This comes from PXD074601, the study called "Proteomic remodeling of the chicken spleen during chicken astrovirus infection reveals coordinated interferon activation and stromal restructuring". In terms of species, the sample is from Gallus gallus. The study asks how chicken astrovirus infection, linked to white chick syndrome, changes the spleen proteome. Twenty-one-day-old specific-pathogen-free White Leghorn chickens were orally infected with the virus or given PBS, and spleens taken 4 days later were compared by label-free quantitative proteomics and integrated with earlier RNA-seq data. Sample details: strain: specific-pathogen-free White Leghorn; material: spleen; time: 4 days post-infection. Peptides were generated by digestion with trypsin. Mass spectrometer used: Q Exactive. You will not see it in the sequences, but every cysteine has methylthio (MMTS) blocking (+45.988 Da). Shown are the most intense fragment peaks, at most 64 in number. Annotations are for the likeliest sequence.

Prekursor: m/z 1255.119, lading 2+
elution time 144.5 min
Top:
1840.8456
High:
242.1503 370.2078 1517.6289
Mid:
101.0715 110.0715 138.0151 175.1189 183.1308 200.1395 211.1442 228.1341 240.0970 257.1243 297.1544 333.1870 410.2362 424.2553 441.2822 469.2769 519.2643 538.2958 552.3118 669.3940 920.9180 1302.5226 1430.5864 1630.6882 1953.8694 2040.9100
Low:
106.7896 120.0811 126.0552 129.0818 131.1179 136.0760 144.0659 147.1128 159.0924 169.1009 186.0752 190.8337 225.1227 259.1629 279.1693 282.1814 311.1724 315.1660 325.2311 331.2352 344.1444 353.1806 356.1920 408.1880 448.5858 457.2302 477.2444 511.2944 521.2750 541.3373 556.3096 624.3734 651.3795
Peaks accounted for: 101.0715 (imm Q), 136.0760 (imm Y), 159.0924 (imm W), 175.1189 (y1), 200.1395 (internal-QV-CO), 211.1442 (internal-LP), 225.1227 (b2-NH3), 228.1341 (internal-QV), 242.1503 (b2), 257.1243 (internal-QQ), 297.1544 (internal-QVS-H2O), 315.1660 (internal-QVS), 333.1870 (y3), 353.1806 (b3-NH3), 356.1920 (internal-QQV), 370.2078 (b3), 441.2822 (a4), 469.2769 (b4), 519.2643 (y4), 538.2958 (b5-H2O), 556.3096 (b5), 651.3795 (b6-H2O), 669.3940 (b6), 920.9180 (y15++), 1302.5226 (y10), 1430.5864 (y11), 1517.6289 (y12), 1630.6882 (y13), 1840.8456 (y15)
Interpretation: LQQVSLPLISQSQCQQYWGTR [99%]
Modified residues: only the fixed ones
Intensity explained: 75%
Backbone bonds with an ion: 12 of 20
Observed mass: 2508.223 Da
Residues the ladder does not order: L1-Q2, P7-L8, S12-Y17, G19-T20